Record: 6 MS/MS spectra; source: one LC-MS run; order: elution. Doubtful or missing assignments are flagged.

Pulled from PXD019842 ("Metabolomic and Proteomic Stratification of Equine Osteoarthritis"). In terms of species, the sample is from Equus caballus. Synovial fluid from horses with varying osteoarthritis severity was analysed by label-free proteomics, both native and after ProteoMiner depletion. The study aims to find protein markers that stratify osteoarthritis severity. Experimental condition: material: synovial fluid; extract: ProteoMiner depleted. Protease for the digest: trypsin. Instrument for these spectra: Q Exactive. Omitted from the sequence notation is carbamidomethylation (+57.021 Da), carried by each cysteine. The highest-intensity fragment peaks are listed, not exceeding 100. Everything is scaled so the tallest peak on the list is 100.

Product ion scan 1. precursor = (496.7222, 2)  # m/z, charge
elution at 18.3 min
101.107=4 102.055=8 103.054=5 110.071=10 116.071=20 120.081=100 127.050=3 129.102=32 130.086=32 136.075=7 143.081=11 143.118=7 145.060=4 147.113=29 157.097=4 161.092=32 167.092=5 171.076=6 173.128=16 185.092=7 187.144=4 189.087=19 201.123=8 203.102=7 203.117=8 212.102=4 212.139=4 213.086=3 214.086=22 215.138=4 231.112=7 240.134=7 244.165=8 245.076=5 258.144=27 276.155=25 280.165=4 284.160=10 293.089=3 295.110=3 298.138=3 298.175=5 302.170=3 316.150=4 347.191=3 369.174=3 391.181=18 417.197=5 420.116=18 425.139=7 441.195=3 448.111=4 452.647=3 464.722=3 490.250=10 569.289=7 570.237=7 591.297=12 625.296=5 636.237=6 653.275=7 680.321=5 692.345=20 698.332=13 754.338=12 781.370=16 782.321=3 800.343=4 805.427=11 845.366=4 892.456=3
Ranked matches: {"FM(+15.99)ETVAEK and a sodium ion in place of a proton (+21.982 Da), position not fixed by the fragments": "90%"}
From protein: Clusterin (CLU, Q29482); Species: Equus caballus; Neutral mass: 991.430 Da
Fragment matches:
* 147.113 = y1
* 298.138 = y2
* 369.174 = y3
* 569.289 = y5
* 698.332 = y6
* 845.366 = y7
* 295.110 = b2
* 129.102 = y1-H2O
* 130.086 = y1-NH3
* 680.321 = y6-H2O
* 781.370 = y7-CH4SO
* 231.112 = b2-CH4SO
* 464.722 = p-CH4SO²⁺
* 101.107 = Imm-K
* 102.055 = Imm-E
* 120.081 = Imm-F

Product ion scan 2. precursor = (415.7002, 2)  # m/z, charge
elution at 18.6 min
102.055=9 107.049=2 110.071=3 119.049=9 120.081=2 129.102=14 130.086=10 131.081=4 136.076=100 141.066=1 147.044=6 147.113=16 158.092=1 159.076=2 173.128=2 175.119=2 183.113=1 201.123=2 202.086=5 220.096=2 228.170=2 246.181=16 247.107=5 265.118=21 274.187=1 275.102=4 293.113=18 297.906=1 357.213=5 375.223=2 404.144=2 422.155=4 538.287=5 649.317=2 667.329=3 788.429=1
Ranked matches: not identified
Neutral mass: 829.386 Da

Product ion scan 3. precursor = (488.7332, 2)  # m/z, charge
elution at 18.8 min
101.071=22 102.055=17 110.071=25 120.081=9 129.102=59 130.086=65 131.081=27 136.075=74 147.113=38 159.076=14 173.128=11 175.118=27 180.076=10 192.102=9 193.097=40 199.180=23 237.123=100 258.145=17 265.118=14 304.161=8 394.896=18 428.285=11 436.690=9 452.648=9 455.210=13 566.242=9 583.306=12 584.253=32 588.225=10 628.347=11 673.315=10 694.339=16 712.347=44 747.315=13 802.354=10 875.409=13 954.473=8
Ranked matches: {"TYEATLEK and a sodium ion in place of a proton (+21.982 Da), position not fixed by the fragments": "90%"}
From protein: Albumin (ALB, P35747); Species: Equus caballus; Neutral mass: 975.452 Da
Fragment matches:
* 147.113 = y1
* 583.306 = y5
* 712.347 = y6
* 875.409 = y7
* 265.118 = b2
* 566.242 = b5
* 129.102 = y1-H2O
* 130.086 = y1-NH3
* 694.339 = y6-H2O
* 237.123 = a2
* 102.055 = Imm-E
* 136.075 = Imm-Y

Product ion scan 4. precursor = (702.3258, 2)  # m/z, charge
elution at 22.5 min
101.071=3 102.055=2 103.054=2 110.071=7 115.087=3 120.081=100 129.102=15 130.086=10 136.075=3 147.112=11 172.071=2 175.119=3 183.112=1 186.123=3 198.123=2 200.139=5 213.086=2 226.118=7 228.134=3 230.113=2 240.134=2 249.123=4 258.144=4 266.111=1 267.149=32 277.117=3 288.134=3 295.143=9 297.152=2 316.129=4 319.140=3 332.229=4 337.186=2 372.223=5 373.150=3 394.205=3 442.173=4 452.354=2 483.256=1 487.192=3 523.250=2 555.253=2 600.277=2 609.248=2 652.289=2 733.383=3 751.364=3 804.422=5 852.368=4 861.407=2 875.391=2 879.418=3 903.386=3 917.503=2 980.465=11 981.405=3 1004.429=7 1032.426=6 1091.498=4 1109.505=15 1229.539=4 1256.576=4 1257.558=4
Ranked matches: {"FFETQVEEPQK and a sodium ion in place of a proton (+21.982 Da), position not fixed by the fragments": "90%"}
From protein: Fetuin B (FETUB, F6RRV1); Species: Equus caballus; Neutral mass: 1402.637 Da
Fragment matches:
* 147.112 = y1
* 372.223 = y3
* 523.250 = y4
* 652.289 = y5
* 751.364 = y6
* 879.418 = y7
* 980.465 = y8
* 1109.505 = y9
* 555.253 = y9²⁺
* 1256.576 = y10
* 295.143 = b2
* 1032.426 = b8
* 129.102 = y1-H2O
* 130.086 = y1-NH3
* 258.144 = y2-NH3
* 861.407 = y7-H2O
* 1091.498 = y9-H2O
* 267.149 = a2
* 1004.429 = a8
* 198.123 = int. PQ-CO
* 200.139 = int. QV-CO
* 226.118 = int. PQ
* 228.134 = int. QV
* 230.113 = int. TQ
* 249.123 = int. FE-CO
* 277.117 = int. FE
* 101.071 = Imm-Q
* 102.055 = Imm-E
* 120.081 = Imm-F

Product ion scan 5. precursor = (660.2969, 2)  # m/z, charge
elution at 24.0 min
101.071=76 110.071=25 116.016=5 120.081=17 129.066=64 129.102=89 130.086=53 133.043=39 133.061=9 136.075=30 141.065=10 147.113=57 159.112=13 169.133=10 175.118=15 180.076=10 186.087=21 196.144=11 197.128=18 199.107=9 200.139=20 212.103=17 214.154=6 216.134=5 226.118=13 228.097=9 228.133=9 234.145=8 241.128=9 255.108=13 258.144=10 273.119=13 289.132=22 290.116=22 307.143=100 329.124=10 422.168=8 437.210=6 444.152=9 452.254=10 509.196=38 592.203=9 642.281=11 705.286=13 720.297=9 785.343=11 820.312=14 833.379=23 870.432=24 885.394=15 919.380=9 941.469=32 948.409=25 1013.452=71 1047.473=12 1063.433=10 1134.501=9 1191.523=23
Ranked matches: {"GAGSVDLYLDCK plus a sodium ion in place of a proton (+21.982 Da), site not determined": "90%"}
From protein: Thrombospondin-4 (THBS4, F7E0P3); Species: Equus caballus; Neutral mass: 1318.579 Da
Fragment matches:
* 147.113 = y1
* 307.143 = y2
* 444.152 = y3
* 720.297 = y5
* 833.379 = y6
* 948.409 = y7
* 1047.473 = y8
* 1134.501 = y9
* 1191.523 = y10
* 129.066 = b2
* 186.087 = b3
* 273.119 = b4
* 1013.452 = b10
* 129.102 = y1-H2O
* 130.086 = y1-NH3
* 289.132 = y2-H2O
* 290.116 = y2-NH3
* 255.108 = b4-H2O
* 101.071 = a2
* 133.043 = Imm-C(cam)
* 136.075 = Imm-Y

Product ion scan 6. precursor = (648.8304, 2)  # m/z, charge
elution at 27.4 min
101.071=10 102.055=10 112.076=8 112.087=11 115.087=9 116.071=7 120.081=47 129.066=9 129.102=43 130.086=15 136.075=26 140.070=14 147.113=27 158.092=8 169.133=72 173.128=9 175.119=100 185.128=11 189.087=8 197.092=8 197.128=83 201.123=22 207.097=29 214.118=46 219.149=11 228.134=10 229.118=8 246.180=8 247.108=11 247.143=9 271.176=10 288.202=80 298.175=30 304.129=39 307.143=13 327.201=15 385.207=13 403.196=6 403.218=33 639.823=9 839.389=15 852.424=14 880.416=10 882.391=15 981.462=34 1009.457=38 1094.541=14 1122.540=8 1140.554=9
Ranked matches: {"VNLAPFSEELR with a sodium ion in place of a proton (+21.982 Da) (unlocalised)": "90%"}
From protein: Apolipoprotein A-I (APOA1, A0A9L0RR06); Species: Equus caballus; Neutral mass: 1295.646 Da
Fragment matches:
* 175.119 = y1
* 288.202 = y2
* 214.118 = b2
* 327.201 = b3
* 880.416 = b8
* 1009.457 = b9
* 1122.540 = b10
* 158.092 = y1-NH3
* 271.176 = y2-NH3
* 882.391 = y7-NH3
* 197.092 = b2-NH3
* 852.424 = a8
* 981.462 = a9
* 1094.541 = a10
* 639.823 = p-H2O²⁺
* 403.196 = int. APFS
* 102.055 = Imm-E
* 112.087 = Imm-R-NH3
* 120.081 = Imm-F